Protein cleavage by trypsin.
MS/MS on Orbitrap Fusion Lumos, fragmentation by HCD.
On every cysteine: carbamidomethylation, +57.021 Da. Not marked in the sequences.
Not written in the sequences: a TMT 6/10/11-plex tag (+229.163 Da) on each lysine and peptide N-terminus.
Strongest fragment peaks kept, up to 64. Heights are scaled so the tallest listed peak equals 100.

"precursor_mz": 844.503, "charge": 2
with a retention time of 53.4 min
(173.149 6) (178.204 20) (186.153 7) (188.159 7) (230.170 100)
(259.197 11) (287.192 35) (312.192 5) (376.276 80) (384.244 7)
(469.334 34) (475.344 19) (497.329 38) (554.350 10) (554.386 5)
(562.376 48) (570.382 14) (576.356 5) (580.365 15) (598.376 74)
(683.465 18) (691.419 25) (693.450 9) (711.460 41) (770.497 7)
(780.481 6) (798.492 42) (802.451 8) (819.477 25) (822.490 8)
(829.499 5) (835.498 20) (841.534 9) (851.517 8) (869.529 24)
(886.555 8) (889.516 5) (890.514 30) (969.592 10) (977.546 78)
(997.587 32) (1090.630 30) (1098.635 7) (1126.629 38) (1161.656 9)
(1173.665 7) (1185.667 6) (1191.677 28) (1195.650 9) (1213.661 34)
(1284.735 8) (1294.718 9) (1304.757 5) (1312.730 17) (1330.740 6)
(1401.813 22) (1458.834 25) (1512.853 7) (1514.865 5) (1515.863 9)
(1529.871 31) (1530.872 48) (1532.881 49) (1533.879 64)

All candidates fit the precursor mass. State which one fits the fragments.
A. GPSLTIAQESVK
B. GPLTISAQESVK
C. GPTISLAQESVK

Result: B, GPLTISAQESVK. Matched b and y ions per candidate: 16 for A, 22 for B and 18 for C.

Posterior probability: 0.99
Fragment assignments: 230.170 is intact tag; 259.197 is a1; 287.192 is b1; 312.192 is internal PLT; 376.276 is y1; 384.244 is b2; 469.334 is a3; 475.344 is y2; 497.329 is b3; 562.376 is y3; 570.382 is a4; 580.365 is b4-18; 598.376 is b4; 683.465 is a5; 691.419 is y4; 693.450 is b5-18; 711.460 is b5; 770.497 is a6; 780.481 is b6-18; 798.492 is b6; 802.451 is y5-17; 819.477 is y5; 835.498 is parent-18^2+; 841.534 is a7; 851.517 is b7-18; 869.529 is b7; 890.514 is y6; 969.592 is a8; 977.546 is y7; 997.587 is b8; 1090.630 is y8; 1098.635 is a9; 1126.629 is b9; 1173.665 is y9-18; 1185.667 is a10; 1191.677 is y9; 1195.650 is b10-18; 1213.661 is b10; 1284.735 is a11; 1294.718 is b11-18; 1304.757 is y10; 1312.730 is b11; 1401.813 is y11